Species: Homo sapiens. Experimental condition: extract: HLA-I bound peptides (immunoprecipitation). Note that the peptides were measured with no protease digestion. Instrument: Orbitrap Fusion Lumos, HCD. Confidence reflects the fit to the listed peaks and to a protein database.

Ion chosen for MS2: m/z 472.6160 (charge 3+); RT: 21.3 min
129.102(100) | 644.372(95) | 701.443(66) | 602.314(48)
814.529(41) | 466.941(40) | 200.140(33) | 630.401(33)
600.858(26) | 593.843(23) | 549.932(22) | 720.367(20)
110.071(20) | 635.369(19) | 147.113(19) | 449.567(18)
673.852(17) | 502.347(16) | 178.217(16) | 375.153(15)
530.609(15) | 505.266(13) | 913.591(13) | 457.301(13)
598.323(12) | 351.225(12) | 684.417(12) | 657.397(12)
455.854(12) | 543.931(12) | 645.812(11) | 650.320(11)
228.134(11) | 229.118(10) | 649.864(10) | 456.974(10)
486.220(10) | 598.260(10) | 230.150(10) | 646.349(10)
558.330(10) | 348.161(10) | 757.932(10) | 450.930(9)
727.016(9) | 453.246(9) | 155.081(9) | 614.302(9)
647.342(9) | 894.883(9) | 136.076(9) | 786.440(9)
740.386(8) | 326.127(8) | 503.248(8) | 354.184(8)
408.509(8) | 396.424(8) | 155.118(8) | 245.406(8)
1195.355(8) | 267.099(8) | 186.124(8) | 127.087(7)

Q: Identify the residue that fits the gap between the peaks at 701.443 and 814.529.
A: The match is leucine or isoleucine (L/I): gap 113.086, residue mass 113.084.

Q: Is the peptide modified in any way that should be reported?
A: No.

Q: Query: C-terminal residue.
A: K, that is, lysine.

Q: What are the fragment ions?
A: y1 at 147.113; y4 at 502.347; y5 at 630.401; y6 at 701.443; y6 2+ at 351.225; y7 at 814.529; y8 at 913.591; y8 2+ at 457.301; y11 2+ at 600.858; y12 2+ at 644.372; b5 at 503.248; b6 at 602.314; b8 at 786.440; b12 2+ at 635.369; y1-H2O at 129.102; y6-NH3 at 684.417; b5-NH3 at 486.220; precursor-NH3 3+ at 466.941; int EV at 229.118; int SSAE at 375.153

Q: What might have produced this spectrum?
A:
  KSSAEVIAQARKK: 99%

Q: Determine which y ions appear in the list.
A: y1, y4, y5, y6, y7, y8, y11 and y12.